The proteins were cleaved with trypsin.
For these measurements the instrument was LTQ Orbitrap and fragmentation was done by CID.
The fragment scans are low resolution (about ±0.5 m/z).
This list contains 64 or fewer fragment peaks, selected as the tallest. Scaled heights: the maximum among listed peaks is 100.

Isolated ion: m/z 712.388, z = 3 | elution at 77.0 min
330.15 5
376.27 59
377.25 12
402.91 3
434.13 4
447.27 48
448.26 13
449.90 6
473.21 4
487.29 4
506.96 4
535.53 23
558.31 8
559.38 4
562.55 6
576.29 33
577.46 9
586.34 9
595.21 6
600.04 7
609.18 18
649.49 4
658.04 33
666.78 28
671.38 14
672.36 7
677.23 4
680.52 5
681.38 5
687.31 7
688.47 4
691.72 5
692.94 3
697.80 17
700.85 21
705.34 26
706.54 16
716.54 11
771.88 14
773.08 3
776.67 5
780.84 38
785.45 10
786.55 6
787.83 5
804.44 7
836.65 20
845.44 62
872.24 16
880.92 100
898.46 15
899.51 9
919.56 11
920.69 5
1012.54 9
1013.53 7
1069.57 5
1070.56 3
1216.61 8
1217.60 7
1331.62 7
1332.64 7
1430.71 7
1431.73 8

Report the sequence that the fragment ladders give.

Charge 3+ and m/z 712.388 put the neutral mass of the precursor at 2134.142 Da.

y ladder from the C-terminus, baseline water + proton = 19.018:
y1 376.27: +357.25 = K(+229.16)
y2 447.27: +71.00 = A
y3 576.29: +129.02 = E
y4 705.34: +129.05 = E
y5 804.44: +99.10 = V
y6 919.56: +115.12 = D
Gap from the last y ion to MH+: 1215.59 = a gap of unknown composition

b series (read from the N-terminus; start 1.007, a proton):
b2 487.29: +486.28 = possibly A + W, or E + Q, or R + T, after taking off the terminal +229.16
b3 558.31: +71.02 = A
b4 671.38: +113.07 = L/I
b5 785.45: +114.07 = N
b6 898.46: +113.01 = L/I
b7 1012.54: +114.08 = N
b8 1069.57: +57.03 = G
b9 1216.61: +147.04 = F
b10 1331.62: +115.01 = D
b11 1430.71: +99.09 = V

Partial sequence: [486.28]ALNLNGFDVEEAK(tmt). I and L are not distinguished.

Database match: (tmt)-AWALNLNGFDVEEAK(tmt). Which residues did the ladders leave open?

(tmt)-AW weighs 486.279, for the gap of 486.28.
Whole peptide: calculated 2134.146 Da, measured 2134.142.

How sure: confident
Fragment assignments:
y1: 376.27
y2: 447.27
y3: 576.29
y4: 705.34
y5: 804.44
y6: 919.56
y8^2+: 562.55
b2: 487.29
b3: 558.31
b4: 671.38
b5: 785.45
b6: 898.46
b7: 1012.54
b7^2+: 506.96
b8: 1069.57
b8^2+: 535.53
b9: 1216.61
b9^2+: 609.18
b10: 1331.62
b11: 1430.71
b12^2+: 780.84
b14^2+: 880.92
y4-H2O: 687.31
b10^2+ or y10-H2O^2+: 666.78
b12-H2O^2+ or b12-NH3^2+: 771.88
y1 13C: 377.25
y2 13C: 448.26
y3 13C: 577.46
b4 13C: 672.36
b5 13C: 786.55
b6 13C: 899.51
y6 13C: 920.69
b7 13C: 1013.53
b8 13C: 1070.56
b9 13C: 1217.60
b11 13C: 1431.73